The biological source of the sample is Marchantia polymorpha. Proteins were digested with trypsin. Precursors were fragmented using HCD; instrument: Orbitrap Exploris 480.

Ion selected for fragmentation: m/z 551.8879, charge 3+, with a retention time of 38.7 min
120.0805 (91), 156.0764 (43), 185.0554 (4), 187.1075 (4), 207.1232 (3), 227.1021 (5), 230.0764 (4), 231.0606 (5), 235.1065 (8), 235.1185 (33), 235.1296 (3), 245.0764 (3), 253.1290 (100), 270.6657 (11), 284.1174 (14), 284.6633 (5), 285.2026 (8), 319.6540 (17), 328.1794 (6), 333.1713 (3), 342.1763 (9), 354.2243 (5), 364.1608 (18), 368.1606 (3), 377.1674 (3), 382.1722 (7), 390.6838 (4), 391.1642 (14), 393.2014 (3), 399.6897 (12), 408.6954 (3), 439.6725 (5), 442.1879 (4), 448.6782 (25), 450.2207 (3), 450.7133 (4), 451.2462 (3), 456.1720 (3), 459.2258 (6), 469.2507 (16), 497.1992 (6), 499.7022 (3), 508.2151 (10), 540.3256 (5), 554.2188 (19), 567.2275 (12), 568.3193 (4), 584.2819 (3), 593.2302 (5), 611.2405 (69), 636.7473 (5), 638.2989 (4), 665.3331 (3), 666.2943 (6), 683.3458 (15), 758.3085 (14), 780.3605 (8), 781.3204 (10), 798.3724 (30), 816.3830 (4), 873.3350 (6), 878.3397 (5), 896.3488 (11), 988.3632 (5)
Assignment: RKS(ph)DVDDFGGDEPH, probability 0.98
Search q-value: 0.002
What each peak is: 253.1290: y2, 120.0805: Imm-F, 611.2405: y6, 156.0764: y1, 235.1185: y2-H2O, 798.3724: b7-H3PO4, 448.6782: b7++, 554.2188: y5, 364.1608: y3-H2O, 469.2507: b4-H3PO4, 683.3458: b6-H3PO4, 391.1642: b6++, 758.3085: y7, 284.1174: b4++, 567.2275: b4, 399.6897: b7-H3PO4++, 896.3488: b7, 781.3204: b6, 342.1763: b6-H3PO4++, 285.2026: b2, 382.1722: y3, 873.3350: y8, 666.2943: b5, 497.1992: y4, 593.2302: y6-H2O, 231.0606: internal DD, 354.2243: b3-H3PO4, 284.6633: b5-H3PO4++, 878.3397: b7-H2O, 439.6725: b7-H2O++, 227.1021: internal EP, 636.7473: b11++, 988.3632: y9, 568.3193: b5-H3PO4, 638.2989: a5, 230.0764: internal GGD, 235.1296: b4-H3PO4++, 245.0764: internal DE